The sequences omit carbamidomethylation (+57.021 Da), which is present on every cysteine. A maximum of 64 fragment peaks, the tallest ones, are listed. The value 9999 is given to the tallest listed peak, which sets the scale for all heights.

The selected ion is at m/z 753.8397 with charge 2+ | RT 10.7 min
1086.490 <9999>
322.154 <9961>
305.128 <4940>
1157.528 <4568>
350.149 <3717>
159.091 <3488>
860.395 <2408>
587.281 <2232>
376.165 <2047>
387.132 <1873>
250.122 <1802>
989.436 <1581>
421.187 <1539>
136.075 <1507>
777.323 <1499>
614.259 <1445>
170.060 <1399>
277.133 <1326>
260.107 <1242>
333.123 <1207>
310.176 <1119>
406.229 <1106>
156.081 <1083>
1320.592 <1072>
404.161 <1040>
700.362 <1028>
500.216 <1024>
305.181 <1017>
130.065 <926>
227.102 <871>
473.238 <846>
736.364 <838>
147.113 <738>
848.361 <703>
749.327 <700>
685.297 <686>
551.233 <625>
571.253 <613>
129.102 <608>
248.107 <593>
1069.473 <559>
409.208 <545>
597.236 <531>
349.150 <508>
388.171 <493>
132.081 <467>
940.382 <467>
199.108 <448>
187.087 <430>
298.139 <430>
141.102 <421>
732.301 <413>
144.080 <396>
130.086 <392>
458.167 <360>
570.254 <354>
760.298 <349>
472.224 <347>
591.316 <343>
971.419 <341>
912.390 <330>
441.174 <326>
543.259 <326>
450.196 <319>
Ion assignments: y1-H2O 129.102 | y1-NH3 130.086 | Y immonium 136.075 | y1 147.113 | W immonium 159.091 | int. PE-CO 199.108 | int. PE 227.102 | int. APE 298.139 | y2 310.176 | a2 322.154 | b2 350.149 | int. PEC 387.132 | b3 421.187 | int. NYY 441.174 | int. APEC 458.167 | y3 473.238 | int. PECI 500.216 | y4-NH3 570.254 | y4 587.281 | int. PECIN 614.259 | y5 700.362 | int. PECINY 777.323 | y6 860.395 | y7-H2O 971.419 | y7 989.436 | y8-NH3 1069.473 | y8 1086.490 | y9 1157.528 | y10 1320.592
Peptide: WYAPECINYYK
Estimated probability: 0.99
Also possible: -
Monoisotopic mass: 1505.6649 Da
Bond coverage: 10 of 10
Order not shown by the fragments: none

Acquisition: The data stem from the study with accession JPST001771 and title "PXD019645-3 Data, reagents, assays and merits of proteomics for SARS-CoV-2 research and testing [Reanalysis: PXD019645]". Sample details: material: cells. Digestion enzyme: trypsin. Acquired on Orbitrap Fusion Lumos.